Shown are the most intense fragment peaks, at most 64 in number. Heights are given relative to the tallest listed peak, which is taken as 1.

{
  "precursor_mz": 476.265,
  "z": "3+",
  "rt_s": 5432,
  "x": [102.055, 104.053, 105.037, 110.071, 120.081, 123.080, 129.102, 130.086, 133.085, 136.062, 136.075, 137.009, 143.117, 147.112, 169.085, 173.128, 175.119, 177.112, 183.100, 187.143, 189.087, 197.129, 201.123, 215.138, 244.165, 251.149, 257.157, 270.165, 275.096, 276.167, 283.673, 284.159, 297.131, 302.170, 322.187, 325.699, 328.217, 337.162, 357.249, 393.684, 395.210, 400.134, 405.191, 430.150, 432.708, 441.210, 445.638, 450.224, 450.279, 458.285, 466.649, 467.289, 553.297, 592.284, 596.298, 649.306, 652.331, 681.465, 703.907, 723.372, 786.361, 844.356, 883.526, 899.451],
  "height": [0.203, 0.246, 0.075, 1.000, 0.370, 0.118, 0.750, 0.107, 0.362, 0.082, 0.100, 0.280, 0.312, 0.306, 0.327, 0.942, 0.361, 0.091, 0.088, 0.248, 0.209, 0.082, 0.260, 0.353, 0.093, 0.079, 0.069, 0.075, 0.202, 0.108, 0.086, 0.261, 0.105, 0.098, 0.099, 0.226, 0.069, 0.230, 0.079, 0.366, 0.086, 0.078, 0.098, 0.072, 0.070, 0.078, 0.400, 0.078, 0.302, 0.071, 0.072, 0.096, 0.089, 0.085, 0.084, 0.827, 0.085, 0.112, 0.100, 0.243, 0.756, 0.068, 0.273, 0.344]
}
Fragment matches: 175.119 y1 +R, 592.284 y6, 649.306 y7 +G, 786.361 y8 +H, 393.684 y8^2, 899.451 y9 +L, 450.224 y9^2, 201.123 b2 +LS, 302.170 b3 +T, 284.159 b3-H2O, 173.128 a2, 110.071 imm(H)
First choice: LSTLILHGGGTVCR (prob. 0.99)
Molecular formula: C61H107N19O18S
Calculated mass: 1425.7762 Da
Bond coverage: 7 of 13
Observed mass: 1425.773 Da
Stretches of unproven order: L1-S2, G9-C13

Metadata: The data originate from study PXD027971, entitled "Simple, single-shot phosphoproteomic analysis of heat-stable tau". Species listed for the study: Macaca mulatta and Rattus norvegicus. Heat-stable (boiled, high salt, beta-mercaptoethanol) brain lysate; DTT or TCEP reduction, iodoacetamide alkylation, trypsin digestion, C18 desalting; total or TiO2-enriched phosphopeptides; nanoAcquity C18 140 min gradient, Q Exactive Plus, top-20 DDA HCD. The peptides come from proteins digested with trypsin.